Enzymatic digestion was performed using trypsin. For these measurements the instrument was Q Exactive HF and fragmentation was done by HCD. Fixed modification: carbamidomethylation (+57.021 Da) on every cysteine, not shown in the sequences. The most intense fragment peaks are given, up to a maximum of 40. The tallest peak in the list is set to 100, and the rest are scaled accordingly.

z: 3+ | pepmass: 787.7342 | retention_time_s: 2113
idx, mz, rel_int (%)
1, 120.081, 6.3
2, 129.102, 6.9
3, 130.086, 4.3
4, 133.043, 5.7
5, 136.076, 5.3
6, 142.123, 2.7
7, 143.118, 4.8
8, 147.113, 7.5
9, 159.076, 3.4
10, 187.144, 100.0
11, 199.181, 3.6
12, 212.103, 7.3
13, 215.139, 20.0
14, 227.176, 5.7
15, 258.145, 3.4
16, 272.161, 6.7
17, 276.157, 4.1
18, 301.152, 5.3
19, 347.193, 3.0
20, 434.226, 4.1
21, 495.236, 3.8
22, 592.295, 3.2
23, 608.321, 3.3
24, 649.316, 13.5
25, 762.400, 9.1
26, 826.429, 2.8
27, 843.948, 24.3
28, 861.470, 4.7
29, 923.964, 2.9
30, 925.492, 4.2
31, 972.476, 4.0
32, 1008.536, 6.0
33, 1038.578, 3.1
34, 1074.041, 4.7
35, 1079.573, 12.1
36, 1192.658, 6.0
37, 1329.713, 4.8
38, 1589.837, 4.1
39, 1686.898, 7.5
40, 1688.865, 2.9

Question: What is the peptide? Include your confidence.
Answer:
  TLGTAACPPYHIAFVIGGTSAEK	near certain

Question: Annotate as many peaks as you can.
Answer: {"imm. F": 120.081, "y1-H2O+": 129.102, "y1-NH3+": 130.086, "imm. C(cam)": 133.043, "imm. Y": 136.076, "y1+": 147.113, "internal-GT": 159.076, "a2+": 187.144, "b2+": 215.139, "y2-H2O+": 258.145, "b3+": 272.161, "y2+": 276.157, "internal-GTAA": 301.152, "y3+": 347.193, "y4+": 434.226, "internal-PPYH": 495.236, "y6+": 592.295, "internal-PPYHI": 608.321, "y7+": 649.316, "y8+": 762.400, "y16++": 843.948, "y9+": 861.470, "y17++": 923.964, "y10+": 1008.536, "y21++": 1074.041, "y11+": 1079.573, "y12+": 1192.658, "y13+": 1329.713, "y15+": 1589.837, "y16+": 1686.898}